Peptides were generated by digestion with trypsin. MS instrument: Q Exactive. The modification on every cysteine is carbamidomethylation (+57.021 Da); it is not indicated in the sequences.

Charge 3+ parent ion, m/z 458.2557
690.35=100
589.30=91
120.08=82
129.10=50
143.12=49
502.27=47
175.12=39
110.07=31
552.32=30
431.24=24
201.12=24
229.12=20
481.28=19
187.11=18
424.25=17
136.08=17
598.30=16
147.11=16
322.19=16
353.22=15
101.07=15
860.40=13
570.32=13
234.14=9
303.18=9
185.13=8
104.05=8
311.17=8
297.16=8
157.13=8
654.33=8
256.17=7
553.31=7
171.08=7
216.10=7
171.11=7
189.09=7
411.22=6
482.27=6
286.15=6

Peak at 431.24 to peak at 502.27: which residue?
A residue mass of 71.04, that of alanine (A), matches the observed gap of 71.03.

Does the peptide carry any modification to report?
The answer is no.

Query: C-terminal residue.
R (arginine).

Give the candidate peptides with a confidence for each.
QSVLAAITSAQQR (99%)

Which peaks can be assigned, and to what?
175.12	y1+
303.18	y2+
431.24	y3+
502.27	y4+
589.30	y5+
690.35	y6+
216.10	b2+
570.32	b6+
286.15	y2-NH3+
297.16	b3-H2O+
411.22	b4-NH3+
481.28	b5-H2O+
552.32	b6-H2O+
101.07	a1+
157.13	internal LA-CO
171.08	internal TS-H2O
185.13	internal LA
187.11	internal SV
189.09	internal TS
256.17	internal LAA

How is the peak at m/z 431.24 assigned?
The peak at m/z 431.24 is the ion y3+, which here means the last 3 residues (QQR), charge 1+.